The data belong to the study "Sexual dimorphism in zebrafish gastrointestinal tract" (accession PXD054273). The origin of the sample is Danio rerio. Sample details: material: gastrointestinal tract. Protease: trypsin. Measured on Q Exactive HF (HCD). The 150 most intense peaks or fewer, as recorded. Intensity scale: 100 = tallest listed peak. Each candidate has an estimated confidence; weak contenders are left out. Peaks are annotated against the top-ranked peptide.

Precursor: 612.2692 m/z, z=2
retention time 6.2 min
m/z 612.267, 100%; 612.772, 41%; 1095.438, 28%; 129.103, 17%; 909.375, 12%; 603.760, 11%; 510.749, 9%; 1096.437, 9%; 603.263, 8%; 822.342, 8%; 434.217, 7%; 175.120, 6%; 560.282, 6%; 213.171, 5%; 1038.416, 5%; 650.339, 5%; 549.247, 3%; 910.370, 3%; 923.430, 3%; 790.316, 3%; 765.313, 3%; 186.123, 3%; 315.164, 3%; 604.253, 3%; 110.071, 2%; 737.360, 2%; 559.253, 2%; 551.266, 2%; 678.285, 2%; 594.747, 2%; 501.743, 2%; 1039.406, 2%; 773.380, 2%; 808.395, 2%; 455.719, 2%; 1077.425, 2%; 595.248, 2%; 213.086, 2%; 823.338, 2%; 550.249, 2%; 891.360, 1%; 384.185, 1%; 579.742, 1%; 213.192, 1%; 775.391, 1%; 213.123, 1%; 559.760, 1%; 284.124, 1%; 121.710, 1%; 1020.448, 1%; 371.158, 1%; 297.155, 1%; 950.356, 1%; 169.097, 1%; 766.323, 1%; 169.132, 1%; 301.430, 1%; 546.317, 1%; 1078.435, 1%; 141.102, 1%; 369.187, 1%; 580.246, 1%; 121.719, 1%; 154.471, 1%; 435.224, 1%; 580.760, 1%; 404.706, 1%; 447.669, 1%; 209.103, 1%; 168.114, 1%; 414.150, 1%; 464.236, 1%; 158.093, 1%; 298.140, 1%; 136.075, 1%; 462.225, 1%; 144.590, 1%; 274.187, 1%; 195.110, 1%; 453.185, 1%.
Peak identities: 158.093 y1-NH3, 168.114 b2-H2O, 169.097 b2-NH3, 175.120 y1, 186.123 b2, 274.187 y2, 297.155 b3-H2O, 298.140 b3-NH3, 315.164 b3, 384.185 b4-H2O, 434.217 y3, 435.224 y3 isotope, 549.247 y4, 550.249 y4 isotope, 603.263 precursor-H2O++, 603.760 precursor-NH3++, 612.267 precursor++, 612.772 precursor++ isotope, 678.285 y5, 765.313 y6, 790.316 b8, 822.342 y7, 823.338 y7 isotope, 891.360 y8-H2O, 909.375 y8, 910.370 y8 isotope, 950.356 b9, 1038.416 y9, 1077.425 y10-H2O, 1078.435 y10-H2O isotope, 1095.438 y10, 1096.437 y10 isotope
Putative peptide: KGESGSEDC[Carbamidomethyl]VR 99%
Mass error: -0.8 ppm
Share of listed intensity explained: 73%
Cleavages seen: 10 of 10
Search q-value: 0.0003
Protein match: Isoleucine--tRNA ligase, cytoplasmic (iars1, A0A8N7UZX0)
Protein's organism: Danio rerio
Measured neutral mass: 1222.524 Da